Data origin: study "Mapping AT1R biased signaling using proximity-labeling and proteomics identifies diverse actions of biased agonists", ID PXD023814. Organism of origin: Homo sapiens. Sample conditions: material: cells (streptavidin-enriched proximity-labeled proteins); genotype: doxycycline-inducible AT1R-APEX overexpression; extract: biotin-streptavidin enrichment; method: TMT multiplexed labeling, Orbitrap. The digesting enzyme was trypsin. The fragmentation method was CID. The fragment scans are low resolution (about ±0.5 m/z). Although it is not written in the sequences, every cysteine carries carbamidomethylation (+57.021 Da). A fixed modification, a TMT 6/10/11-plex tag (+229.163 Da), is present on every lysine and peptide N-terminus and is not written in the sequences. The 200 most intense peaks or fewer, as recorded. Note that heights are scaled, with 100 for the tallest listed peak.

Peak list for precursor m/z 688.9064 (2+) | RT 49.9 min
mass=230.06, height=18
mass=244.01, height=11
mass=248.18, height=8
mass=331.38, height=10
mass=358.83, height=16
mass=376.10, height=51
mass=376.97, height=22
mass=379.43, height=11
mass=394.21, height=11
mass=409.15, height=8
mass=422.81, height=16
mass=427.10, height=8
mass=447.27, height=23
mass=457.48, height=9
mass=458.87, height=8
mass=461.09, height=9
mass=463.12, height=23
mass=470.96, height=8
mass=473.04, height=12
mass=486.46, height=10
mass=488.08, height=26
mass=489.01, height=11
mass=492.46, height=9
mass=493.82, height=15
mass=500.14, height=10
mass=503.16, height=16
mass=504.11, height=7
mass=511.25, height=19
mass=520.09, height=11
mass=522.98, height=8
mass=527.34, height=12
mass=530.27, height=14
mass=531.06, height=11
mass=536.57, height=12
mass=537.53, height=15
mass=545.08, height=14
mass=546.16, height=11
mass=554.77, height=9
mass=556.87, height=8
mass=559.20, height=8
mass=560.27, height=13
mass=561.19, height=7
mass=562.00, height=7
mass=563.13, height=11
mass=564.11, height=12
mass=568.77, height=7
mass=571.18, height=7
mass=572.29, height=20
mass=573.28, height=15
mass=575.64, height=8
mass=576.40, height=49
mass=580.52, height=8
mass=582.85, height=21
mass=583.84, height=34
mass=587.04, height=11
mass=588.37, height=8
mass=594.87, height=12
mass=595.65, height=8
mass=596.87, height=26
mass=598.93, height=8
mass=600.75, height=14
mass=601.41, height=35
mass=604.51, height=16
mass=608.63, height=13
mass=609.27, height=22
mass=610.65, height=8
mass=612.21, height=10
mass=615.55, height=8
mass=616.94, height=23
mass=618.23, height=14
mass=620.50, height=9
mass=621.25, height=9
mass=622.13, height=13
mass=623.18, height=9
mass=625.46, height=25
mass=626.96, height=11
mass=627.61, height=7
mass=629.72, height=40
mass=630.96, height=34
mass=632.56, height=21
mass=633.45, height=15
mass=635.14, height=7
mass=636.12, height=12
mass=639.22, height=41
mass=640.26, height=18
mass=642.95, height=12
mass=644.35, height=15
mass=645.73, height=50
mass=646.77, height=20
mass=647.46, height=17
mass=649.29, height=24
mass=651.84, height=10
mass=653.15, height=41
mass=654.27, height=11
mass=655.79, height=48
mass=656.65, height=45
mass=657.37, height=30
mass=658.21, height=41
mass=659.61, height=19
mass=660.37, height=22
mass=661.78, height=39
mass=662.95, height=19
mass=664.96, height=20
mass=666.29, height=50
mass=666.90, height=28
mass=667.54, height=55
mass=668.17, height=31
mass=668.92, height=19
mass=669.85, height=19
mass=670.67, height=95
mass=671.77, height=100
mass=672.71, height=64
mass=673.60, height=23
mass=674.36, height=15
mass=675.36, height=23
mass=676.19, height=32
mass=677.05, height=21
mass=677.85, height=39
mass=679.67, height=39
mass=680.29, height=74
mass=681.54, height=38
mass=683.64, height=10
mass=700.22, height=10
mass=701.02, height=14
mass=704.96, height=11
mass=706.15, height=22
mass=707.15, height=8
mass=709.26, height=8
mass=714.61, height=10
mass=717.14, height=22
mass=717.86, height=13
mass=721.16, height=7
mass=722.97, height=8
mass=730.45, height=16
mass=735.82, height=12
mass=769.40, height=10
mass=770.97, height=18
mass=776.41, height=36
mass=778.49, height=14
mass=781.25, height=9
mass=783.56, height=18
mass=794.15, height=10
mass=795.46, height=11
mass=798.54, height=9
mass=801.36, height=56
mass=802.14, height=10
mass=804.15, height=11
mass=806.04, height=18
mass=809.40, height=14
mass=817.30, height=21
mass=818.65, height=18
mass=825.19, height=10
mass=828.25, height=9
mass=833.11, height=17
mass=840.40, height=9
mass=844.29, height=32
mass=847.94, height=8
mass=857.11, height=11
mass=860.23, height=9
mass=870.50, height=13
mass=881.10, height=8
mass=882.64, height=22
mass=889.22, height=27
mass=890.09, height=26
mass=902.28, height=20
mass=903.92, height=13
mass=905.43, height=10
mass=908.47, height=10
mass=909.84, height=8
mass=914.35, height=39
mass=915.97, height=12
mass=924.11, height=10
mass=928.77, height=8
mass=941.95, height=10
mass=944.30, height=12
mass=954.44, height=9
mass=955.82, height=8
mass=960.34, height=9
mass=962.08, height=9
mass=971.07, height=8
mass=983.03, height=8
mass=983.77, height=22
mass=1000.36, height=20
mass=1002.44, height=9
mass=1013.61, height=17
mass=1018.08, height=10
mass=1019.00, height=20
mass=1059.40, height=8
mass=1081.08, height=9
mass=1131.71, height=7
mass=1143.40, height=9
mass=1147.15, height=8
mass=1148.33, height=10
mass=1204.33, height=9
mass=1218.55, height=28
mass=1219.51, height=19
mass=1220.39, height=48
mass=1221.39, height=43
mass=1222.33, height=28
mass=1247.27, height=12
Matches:
#1 EELAELSK | high, 98%
Explained intensity: 11% | Bonds covered: 5 of 7
Ions assigned:
* 376.10 = y1
* 463.12 = y2
* 488.08 = b2
* 489.01 = b2+i
* 576.40 = y3
* 601.41 = b3
* 680.29 = p-18^2
* 776.41 = y5
* 801.36 = b5
* 914.35 = b6